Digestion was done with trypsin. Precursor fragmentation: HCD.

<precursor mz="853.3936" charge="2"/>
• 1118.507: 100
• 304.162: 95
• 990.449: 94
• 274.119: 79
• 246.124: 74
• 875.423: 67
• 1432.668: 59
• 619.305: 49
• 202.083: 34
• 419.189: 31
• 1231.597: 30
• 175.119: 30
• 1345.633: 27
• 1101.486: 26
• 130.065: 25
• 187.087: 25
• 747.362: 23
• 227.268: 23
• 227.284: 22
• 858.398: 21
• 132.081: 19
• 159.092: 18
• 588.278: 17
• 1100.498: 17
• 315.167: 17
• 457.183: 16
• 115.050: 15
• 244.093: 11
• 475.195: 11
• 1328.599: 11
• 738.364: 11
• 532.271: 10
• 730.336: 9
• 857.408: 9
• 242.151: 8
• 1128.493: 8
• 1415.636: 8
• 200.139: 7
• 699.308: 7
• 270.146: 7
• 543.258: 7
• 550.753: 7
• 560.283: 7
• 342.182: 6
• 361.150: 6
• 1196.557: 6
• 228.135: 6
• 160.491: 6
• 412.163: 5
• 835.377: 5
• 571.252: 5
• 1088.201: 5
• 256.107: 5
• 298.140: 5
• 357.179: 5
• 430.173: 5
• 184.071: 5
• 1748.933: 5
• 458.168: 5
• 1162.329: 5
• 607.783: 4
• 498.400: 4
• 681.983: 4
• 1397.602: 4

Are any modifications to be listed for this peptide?
No, none to report.

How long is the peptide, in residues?
14 residues long.

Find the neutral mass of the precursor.
The value is 1704.773 Da, the product of (m/z − 1.00728) and 2.

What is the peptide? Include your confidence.
SWSNLQDQQSIDER
Certainty: almost certain, 99%

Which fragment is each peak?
[(1118.507, "y9"), (304.162, "y2"), (990.449, "y8"), (274.119, "b2"), (246.124, "a2"), (875.423, "y7"), (1432.668, "y12"), (619.305, "y5"), (202.083, "int(SN)"), (419.189, "y3"), (1231.597, "y10"), (175.119, "y1"), (1345.633, "y11"), (1101.486, "y9-NH3"), (747.362, "y6"), (858.398, "y7-NH3"), (159.092, "imm(W)"), (588.278, "b5"), (1100.498, "y9-H2O"), (315.167, "int(SNL)"), (457.183, "b4-H2O"), (244.093, "int(QD)"), (475.195, "b4"), (1328.599, "y11-NH3"), (532.271, "y4"), (730.336, "y6-NH3"), (857.408, "y7-H2O"), (242.151, "int(LQ)"), (1415.636, "y12-NH3"), (200.139, "int(NL-CO)"), (699.308, "b6-NH3"), (550.753, "y9-H2O++"), (560.283, "a5"), (361.150, "b3"), (228.135, "int(NL)"), (571.252, "b5-NH3"), (256.107, "b2-H2O"), (357.179, "int(LQD)"), (184.071, "int(SN-H2O)"), (458.168, "b4-NH3"), (607.783, "y10-NH3++")]

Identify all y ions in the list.
y1, y2, y3, y4, y5, y6, y7, y8, y9, y10, y11 and y12.

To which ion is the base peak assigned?
The peak at m/z 1118.507 is y9: the last 9 residues (QDQQSIDER), charge 1+.

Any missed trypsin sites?
It has none.

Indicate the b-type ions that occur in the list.
b2, b3, b4 and b5.